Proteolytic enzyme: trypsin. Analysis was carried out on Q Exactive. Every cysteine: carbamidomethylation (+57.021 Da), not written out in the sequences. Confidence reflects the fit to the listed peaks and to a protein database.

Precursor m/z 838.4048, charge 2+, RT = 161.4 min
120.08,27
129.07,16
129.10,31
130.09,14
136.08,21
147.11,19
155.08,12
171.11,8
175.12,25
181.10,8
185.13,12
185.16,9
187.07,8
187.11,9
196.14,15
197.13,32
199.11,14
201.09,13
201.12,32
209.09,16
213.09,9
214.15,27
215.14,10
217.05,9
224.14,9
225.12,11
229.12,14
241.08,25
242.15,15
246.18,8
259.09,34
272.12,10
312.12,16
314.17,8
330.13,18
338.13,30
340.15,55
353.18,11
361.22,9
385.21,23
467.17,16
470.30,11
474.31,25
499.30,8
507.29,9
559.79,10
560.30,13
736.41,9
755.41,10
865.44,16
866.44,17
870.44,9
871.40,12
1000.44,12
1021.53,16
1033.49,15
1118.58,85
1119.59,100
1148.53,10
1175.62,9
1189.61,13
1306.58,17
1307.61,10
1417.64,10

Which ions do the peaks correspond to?
120.08: Imm-F
129.10: y1-H2O
130.09: y1-NH3
136.08: Imm-Y
147.11: y1
214.15: a2
224.14: b2-H2O
225.12: b2-NH3
242.15: b2
246.18: y2
353.18: b3-NH3
507.29: y4
755.41: y6
870.44: y7
1033.49: y8
1148.53: y9
1306.58: y11
1417.64: y12-NH3

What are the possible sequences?
QIQGTDYDFTFNVK (near certain)